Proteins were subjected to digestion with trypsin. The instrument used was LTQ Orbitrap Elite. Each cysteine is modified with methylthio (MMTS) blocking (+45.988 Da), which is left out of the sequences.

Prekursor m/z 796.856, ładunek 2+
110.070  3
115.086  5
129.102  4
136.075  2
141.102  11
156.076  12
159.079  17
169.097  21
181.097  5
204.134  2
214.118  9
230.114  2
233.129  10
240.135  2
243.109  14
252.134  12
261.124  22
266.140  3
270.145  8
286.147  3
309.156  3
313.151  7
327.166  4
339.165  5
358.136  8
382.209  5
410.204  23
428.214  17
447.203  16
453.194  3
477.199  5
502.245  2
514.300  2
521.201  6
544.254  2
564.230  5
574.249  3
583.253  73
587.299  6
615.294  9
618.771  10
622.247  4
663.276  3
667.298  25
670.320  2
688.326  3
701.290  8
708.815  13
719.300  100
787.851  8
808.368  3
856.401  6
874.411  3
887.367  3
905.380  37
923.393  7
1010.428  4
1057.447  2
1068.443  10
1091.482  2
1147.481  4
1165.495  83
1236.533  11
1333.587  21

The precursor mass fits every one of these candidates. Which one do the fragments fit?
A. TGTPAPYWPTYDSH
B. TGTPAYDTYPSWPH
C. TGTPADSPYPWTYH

Option: A; peptide: TGTPAPYWPTYDSH. b and y ions with a match: 19 for A, 9 for B and 9 for C.

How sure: 99%
Explained peaks:
- y1, 156.076
- y2, 243.109
- y3, 358.136
- y4, 521.201
- y5, 622.247
- y6, 719.300
- y7, 905.380
- y7++, 453.194
- y8, 1068.443
- y9, 1165.495
- y9++, 583.253
- y10, 1236.533
- y10++, 618.771
- y11, 1333.587
- y11++, 667.298
- b2, 159.079
- b5, 428.214
- b7, 688.326
- b8, 874.411
- y6-H2O, 701.290
- y7-H2O, 887.367
- y9-H2O, 1147.481
- y9-H2O++, 574.249
- y12-H2O++, 708.815
- b4-H2O, 339.165
- b5-H2O, 410.204
- b7-H2O, 670.320
- b8-H2O, 856.401
- precursor-H2O++, 787.851
- internal-PA-CO, 141.102
- internal-PA, 169.097
- internal-PY-CO, 233.129
- internal-TPA-H2O, 252.134
- internal-PY, 261.124
- internal-TPA, 270.145
- internal-GTPA, 327.166
- internal-PYW, 447.203
- internal-PTYD, 477.199
- internal-PYWP, 544.254
- internal-PTYDS, 564.230
- internal-PAPYW, 615.294
- internal-PYWPTY, 808.368
- immonium H, 110.070
- immonium Y, 136.075